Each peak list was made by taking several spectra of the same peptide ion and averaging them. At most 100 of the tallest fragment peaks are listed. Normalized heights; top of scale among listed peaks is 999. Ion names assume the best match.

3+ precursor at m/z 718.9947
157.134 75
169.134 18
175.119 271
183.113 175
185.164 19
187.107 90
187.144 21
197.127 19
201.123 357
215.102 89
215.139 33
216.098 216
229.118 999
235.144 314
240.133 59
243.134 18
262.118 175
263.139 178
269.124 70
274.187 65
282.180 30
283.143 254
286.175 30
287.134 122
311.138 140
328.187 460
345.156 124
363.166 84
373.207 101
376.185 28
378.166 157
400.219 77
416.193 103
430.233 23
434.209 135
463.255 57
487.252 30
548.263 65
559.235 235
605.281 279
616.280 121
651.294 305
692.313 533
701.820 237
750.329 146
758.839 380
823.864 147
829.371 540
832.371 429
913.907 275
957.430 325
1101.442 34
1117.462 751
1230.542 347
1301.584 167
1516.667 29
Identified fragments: 229.118 is b2 | 1117.462 is y9 | 829.371 is y7 | 692.313 is y6 | 328.187 is b3 | 201.123 is a2 | 1230.542 is y10 | 957.430 is y8 | 235.144 is internal VY-CO | 651.294 is y11^2+ | 605.281 is y5 | 175.119 is y1 | 283.143 is internal YF-CO | 701.820 is y12^2+ | 559.235 is y9^2+ | 263.139 is internal VY | 1301.584 is y11 | 378.166 is internal DVY | 823.864 is y14-H2O^2+ | 750.329 is y13-H2O^2+ | 311.138 is internal YF | 345.156 is internal AIC[Carbamidomethyl] | 187.107 is internal DV-CO | 215.102 is internal DV | 274.187 is y2 | 548.263 is y4 | 286.175 is internal TAI
Putative IDs:
1) IDVYFN[Deamidated]TAIC[Carbamidomethyl]QHSGNC[Carbamidomethyl]VR 0.99
Formula: C91H139N27O30S2; Calculated mass: 2153.9623 Da; Intensity explained: 72%; Bonds covered: 13 of 17; Protein match: Uncharacterized protein YjdI (yjdI, P0AF59); Position in protein: 18-35; Protein's organism: Escherichia coli; Residues whose order the peaks leave open: I1-D2, Y4-N6, N15-C16

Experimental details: Sample source (organism): Escherichia coli. Which fragmentation method? HCD.